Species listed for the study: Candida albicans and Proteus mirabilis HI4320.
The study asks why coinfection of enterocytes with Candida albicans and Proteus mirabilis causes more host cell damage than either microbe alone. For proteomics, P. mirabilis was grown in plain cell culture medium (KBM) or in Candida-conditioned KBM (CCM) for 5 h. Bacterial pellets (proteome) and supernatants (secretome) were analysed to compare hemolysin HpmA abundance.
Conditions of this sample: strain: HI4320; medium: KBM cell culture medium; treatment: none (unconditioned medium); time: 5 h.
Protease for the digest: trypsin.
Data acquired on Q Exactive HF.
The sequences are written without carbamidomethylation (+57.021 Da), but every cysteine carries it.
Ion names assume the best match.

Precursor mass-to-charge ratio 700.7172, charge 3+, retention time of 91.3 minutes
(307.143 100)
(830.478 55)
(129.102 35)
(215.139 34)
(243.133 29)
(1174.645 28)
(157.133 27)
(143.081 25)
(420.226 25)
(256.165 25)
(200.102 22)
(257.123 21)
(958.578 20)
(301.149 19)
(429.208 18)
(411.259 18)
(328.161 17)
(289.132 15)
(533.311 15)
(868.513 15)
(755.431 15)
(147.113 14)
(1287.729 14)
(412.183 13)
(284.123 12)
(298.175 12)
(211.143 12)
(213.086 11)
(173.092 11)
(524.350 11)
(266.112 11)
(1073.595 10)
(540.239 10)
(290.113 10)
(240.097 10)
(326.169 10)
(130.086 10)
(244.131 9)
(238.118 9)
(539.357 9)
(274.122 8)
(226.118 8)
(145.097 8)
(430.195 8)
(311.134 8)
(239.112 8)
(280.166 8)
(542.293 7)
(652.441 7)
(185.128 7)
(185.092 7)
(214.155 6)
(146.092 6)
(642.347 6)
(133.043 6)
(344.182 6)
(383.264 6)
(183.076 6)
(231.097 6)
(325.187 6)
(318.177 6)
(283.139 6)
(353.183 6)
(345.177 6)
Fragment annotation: 129.102 y1-H2O, 130.086 y1-NH3, 133.043 immonium C(cam), 143.081 b2, 147.113 y1, 256.165 b3, 280.166 int PSL-H2O, 283.139 int TAQ-H2O, 289.132 y2-H2O, 290.113 y2-NH3, 298.175 int PSL, 301.149 int TAQ, 307.143 y2, 326.169 int IET-H2O, 328.161 int AQQ, 344.182 int IET, 345.177 int TDK, 411.259 int PSLL, 420.226 y3, 429.208 int TAQQ, 430.195 int ETAQ, 533.311 y4, 830.478 y7, 958.578 y8, 1073.595 y9, 1174.645 y10, 1287.729 y11
ID: AAIETAQQITDKPSLLICK
Assignment confidence: 99%
Formula: C91H158N24O30S
Bond coverage: 11 of 18
Observed mass: 2099.130 Da
Residues the ladder does not order: E4-Q8, P13-L15